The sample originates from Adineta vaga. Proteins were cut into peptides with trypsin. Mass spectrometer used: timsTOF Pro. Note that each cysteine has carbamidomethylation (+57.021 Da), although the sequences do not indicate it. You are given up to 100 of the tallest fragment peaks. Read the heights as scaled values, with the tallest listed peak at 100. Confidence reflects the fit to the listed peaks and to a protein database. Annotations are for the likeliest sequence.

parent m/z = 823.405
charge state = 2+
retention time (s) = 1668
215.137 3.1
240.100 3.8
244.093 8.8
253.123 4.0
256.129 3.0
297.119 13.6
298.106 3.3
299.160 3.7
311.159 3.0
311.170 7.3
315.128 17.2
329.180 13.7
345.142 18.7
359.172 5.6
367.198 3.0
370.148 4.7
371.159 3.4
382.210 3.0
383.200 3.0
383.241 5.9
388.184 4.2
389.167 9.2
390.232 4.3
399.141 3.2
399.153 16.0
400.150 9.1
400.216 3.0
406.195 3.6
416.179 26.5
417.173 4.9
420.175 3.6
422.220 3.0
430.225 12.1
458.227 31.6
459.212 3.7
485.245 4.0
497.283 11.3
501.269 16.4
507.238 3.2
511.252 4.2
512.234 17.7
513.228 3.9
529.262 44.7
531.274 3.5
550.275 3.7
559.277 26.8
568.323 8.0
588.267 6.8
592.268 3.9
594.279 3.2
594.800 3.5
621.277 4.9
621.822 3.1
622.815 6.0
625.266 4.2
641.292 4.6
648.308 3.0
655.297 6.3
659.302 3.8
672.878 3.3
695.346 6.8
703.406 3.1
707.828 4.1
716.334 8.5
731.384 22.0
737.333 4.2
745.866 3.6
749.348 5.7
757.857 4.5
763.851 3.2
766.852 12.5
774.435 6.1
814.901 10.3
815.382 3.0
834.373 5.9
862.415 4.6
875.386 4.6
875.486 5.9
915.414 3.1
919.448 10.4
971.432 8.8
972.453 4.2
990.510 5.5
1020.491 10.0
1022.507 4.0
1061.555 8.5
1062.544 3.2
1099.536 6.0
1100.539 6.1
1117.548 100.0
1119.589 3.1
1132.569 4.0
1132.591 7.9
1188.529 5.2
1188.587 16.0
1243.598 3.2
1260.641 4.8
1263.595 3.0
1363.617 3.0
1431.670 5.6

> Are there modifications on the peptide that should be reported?
No modifications to list.

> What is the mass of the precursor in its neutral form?
Multiplying (m/z − 1.00728) by 2 gives a neutral mass of 1644.795 Da.

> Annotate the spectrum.
215.14 = b2, 244.09 = internal-NE, 256.13 = internal-PTG, 297.12 = internal-NEA-H2O, 311.17 = b3-H2O, 315.13 = internal-NEA, 329.18 = b3, 345.14 = internal-TNE, 383.24 = y3, 416.18 = internal-TNEA, 458.23 = b4, 497.28 = y4, 501.27 = a5, 511.25 = b5-H2O, 512.23 = b5-NH3, 529.26 = b5, 550.28 = y10-H2O++, 559.28 = y10++, 568.32 = y5, 594.80 = y11++, 707.83 = y13-NH3++, 716.33 = y13++, 731.38 = y6, 757.86 = y14-H2O++, 766.85 = y14++, 814.90 = precursor-NH3++, 862.42 = y7, 915.41 = b9, 919.45 = y8, 1020.49 = y9, 1099.54 = y10-H2O, 1100.54 = y10-NH3, 1117.55 = y10, 1188.59 = y11, 1431.67 = y13

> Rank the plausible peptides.
ITNEAPTGMYANVHK
Conf.: confident

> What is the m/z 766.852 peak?
At m/z 766.852 the ion is y14++, which denotes the last 14 residues (TNEAPTGMYANVHK), charge 2+.